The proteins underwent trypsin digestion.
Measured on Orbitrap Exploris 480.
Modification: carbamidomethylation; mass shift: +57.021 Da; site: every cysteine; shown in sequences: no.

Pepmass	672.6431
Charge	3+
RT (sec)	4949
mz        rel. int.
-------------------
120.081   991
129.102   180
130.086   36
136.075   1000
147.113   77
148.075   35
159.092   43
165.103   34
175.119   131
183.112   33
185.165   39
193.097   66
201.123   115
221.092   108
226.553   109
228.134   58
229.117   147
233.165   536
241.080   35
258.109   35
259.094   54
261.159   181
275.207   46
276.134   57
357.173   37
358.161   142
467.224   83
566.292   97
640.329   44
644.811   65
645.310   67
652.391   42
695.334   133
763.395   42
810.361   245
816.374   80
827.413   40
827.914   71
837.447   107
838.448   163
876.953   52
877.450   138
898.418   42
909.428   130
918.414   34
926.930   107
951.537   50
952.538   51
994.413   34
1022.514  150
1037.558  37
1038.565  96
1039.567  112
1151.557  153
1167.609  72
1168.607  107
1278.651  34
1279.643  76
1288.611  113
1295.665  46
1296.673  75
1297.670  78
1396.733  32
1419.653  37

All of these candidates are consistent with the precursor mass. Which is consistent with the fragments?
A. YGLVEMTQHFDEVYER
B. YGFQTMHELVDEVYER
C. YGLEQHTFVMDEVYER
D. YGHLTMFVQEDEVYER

B = YGFQTMHELVDEVYER. Matched b and y ions stand at 8 for A, 15 for B, 9 for C and 8 for D.

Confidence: 0.99
Fragment ions:
175.119  y1
467.224  y3
566.292  y4
695.334  y5
810.361  y6
909.428  y7
1022.514  y8
1151.557  y9
1288.611  y10
644.811  y10++
1419.653  y11
898.418  y14++
926.930  y15++
221.092  b2
994.413  b8
816.374  y13-NH3++
918.414  y15-NH3++
193.097  a2
201.123  int(EV-CO)
229.117  int(EV)
276.134  int(FQ)
120.081  imm F
136.075  imm Y
645.310  y10++ 13C